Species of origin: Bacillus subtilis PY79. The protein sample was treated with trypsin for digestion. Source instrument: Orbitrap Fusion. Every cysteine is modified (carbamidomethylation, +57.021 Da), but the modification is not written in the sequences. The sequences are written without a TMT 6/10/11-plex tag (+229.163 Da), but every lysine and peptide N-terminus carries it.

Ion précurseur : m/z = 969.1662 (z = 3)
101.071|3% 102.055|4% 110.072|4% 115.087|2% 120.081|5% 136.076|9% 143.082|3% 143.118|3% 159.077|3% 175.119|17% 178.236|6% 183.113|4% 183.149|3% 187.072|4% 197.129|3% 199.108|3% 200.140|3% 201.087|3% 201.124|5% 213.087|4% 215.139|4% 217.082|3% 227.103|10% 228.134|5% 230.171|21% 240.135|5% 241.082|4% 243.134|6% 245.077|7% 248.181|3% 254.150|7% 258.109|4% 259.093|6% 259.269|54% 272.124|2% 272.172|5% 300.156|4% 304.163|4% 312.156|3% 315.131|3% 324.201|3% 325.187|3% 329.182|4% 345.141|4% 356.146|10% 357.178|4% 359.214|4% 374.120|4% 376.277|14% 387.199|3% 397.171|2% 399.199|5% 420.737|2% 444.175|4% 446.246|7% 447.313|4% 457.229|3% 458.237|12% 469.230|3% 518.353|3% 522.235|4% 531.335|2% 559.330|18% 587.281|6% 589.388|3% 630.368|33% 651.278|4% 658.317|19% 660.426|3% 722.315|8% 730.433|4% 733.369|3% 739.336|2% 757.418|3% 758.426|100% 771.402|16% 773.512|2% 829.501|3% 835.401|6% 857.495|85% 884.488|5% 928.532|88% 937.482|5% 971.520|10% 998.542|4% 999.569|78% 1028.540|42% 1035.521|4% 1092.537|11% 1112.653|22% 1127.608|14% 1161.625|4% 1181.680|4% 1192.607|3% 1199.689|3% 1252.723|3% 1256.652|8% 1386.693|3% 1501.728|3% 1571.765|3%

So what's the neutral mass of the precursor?
Neutral mass: 2904.477 Da; formula: (m/z − 1.00728) × 3.

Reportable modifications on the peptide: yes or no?
Yes. The peptide carries the following: oxidation on M24.

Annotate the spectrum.
101.071 Imm-Q; 102.055 Imm-E; 115.087 AA-CO internal; 143.082 AA internal; 159.077 SA internal; 175.119 y1; 183.113 SI-H2O internal; 187.072 AD internal; 200.140 QV-CO internal; 201.087 AE internal; 201.124 SI internal; 217.082 DE-CO internal; 228.134 QV internal; 230.171 whole tag; 241.082 EE-H2O internal; 245.077 DE internal; 258.109 AAD internal; 259.093 EE internal; 272.124 AEA internal; 304.163 y2; 345.141 SAAD internal; 359.214 b1; 374.120 DEE internal; 387.199 y3-CH4SO; 446.246 b2; 458.237 y4-CH4SO; 522.235 y4; 531.335 a3; 559.330 b3; 587.281 y5-CH4SO; 630.368 b4; 651.278 y5; 658.317 y6-CH4SO; 722.315 y6; 730.433 a5; 758.426 b5; 771.402 y7-CH4SO; 829.501 a6; 835.401 y7; 857.495 b6; 884.488 y8-CH4SO; 928.532 b7; 971.520 y9-CH4SO; 999.569 b8; 1028.540 y10-CH4SO; 1035.521 y9; 1092.537 y10; 1112.653 b9; 1127.608 y11-CH4SO; 1181.680 b10-H2O; 1199.689 b10; 1252.723 b11-H2O; 1256.652 y12-CH4SO; 1571.765 y15-CH4SO

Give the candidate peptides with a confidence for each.
1. ESIAQVAAISAADEEVGSLIAEAM[Oxidation]ER (confidence 90%)